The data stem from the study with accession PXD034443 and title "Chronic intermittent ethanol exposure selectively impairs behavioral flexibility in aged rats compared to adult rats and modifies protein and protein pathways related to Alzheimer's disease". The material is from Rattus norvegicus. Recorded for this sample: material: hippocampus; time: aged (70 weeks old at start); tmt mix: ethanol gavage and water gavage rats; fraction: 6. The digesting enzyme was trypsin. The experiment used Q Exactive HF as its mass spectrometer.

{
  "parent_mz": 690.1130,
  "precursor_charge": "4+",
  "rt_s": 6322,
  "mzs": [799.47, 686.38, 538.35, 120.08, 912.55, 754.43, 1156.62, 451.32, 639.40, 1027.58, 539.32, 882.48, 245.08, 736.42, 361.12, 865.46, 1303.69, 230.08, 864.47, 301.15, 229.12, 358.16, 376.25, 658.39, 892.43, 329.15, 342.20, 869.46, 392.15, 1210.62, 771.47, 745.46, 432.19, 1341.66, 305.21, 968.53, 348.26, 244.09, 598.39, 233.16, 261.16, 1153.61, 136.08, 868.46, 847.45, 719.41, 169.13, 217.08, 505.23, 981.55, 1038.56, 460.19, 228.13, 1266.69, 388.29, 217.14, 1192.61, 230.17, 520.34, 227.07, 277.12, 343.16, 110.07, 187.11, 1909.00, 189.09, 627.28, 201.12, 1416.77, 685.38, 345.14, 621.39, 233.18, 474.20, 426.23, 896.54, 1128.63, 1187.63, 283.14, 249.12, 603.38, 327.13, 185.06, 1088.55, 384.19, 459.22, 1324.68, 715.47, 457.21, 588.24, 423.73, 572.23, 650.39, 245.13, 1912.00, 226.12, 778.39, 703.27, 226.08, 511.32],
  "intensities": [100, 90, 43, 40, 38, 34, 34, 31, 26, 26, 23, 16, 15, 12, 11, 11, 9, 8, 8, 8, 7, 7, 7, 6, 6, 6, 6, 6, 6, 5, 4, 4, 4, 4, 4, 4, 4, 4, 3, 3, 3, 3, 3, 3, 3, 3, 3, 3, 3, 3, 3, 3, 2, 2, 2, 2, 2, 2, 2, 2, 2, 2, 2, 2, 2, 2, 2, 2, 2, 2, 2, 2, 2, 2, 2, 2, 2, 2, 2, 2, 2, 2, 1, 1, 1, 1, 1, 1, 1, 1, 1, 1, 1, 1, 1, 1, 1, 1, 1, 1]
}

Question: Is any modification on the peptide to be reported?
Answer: Yes - a TMTpro tag on the N-terminus and a TMTpro tag on K19.

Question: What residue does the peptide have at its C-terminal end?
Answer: Lysine, symbol K.

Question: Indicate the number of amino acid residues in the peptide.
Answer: Number of residues: 19.

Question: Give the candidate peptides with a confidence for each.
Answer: [+304.2071]-AYFILDEFLMGGDVQDTSK[+304.2071] [99%]

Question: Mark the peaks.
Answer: 799.47 -> b4; 686.38 -> b3; 538.35 -> y2; 120.08 -> Imm-F; 912.55 -> b5; 754.43 -> y4; 1156.62 -> b7; 451.32 -> y1; 639.40 -> y3; 1027.58 -> b6; 539.32 -> b2; 882.48 -> y5; 245.08 -> DE internal; 736.42 -> y4-H2O; 361.12 -> MGGD internal; 865.46 -> y5-NH3; 1303.69 -> b8; 230.08 -> GGD internal; 864.47 -> y5-H2O; 229.12 -> LD internal; 358.16 -> LDE internal; 376.25 -> b1; 658.39 -> a3; 329.15 -> GGDV internal; 342.20 -> ILD internal; 392.15 -> DEF internal; 1210.62 -> y9; 771.47 -> a4; 1341.66 -> y10; 305.21 -> tag ion; 348.26 -> a1; 244.09 -> QD internal; 233.16 -> FI-CO internal; 261.16 -> FI internal; 1153.61 -> y8; 136.08 -> Imm-Y; 217.08 -> DT internal; 505.23 -> LDEF internal; 981.55 -> y6; 228.13 -> VQ internal; 217.14 -> LM-CO internal; 1192.61 -> y9-H2O; 520.34 -> y2-H2O; 227.07 -> DE-H2O internal; 277.12 -> EF internal; 343.16 -> DVQ internal; 189.09 -> TS internal; 201.12 -> LD-CO internal; 1416.77 -> b9; 345.14 -> QDT internal; 621.39 -> y3-H2O; 1128.63 -> a7; 249.12 -> EF-CO internal; 327.13 -> QDT-H2O internal; 245.13 -> LM internal; 511.32 -> a2

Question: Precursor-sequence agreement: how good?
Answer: Expected m/z 690.1130; deviation 0.0 ppm.

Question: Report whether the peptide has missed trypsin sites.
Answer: No, none.

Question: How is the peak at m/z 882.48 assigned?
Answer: The ion at m/z 882.48 is y5, corresponding to the last 5 residues (QDTSK), charge 1+.

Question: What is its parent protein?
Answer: Adaptor related protein complex 1 subunit sigma 1 (Ap1s1, A0ABK0LEE5), residues 109 to 127; it is shared, with other genes numbering 1.